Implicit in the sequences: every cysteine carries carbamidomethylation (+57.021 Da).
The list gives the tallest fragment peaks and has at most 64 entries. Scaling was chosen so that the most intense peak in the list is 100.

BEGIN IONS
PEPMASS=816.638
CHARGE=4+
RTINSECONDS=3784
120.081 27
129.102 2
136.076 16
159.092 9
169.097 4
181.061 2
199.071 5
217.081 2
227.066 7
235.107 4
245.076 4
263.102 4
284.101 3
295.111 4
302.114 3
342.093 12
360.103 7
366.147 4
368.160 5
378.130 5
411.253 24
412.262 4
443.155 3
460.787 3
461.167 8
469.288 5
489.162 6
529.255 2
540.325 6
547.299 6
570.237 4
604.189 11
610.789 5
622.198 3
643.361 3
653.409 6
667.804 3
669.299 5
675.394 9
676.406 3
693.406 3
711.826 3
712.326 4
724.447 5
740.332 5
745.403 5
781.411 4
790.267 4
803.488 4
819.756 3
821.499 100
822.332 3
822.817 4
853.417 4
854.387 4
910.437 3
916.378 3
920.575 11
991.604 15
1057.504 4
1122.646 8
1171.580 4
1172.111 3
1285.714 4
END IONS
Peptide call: EDDFDWNPADRDNAIGFYMAVPALAGHKK [99%]
Molecular formula: C146H211N39O45S; Theoretical neutral mass: 3262.5142 Da; Bonds covered: 15 of 28; Protein match: Epidermal growth factor-like protein 6 (EGFL6, Q8IUX8); Residues: 416-444; Organism: Homo sapiens; Neutral mass: 3262.523 Da
Assigned peaks:
ion	m/z
y8	821.50
Imm-F	120.08
y8++	411.25
Imm-Y	136.08
y10	991.60
b3-H2O	342.09
y9	920.58
b5-H2O	604.19
Imm-W	159.09
y11	1122.65
b2-H2O	227.07
b3	360.10
y5	540.33
b4-H2O	489.16
y6	653.41
PALAGH internal	547.30
y7	724.45
DDF internal	378.13
GFY internal	368.16
y14++	745.40
y4	469.29
PADRDN internal	669.30
y22+++	781.41
DF internal	263.10
b6-H2O	790.27
b14-NH3++	822.82
YMA internal	366.15
y12	1285.71
DF-CO internal	235.11
YM internal	295.11
b2	245.08
PA internal	169.10
y9++	460.79
b5	622.20
DW internal	302.11
b16++	916.38
y12++	643.36
y1-H2O	129.10
a2	217.08

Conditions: The biological source of the sample is Homo sapiens. Proteolysis: trypsin. Fragmentation was carried out by HCD.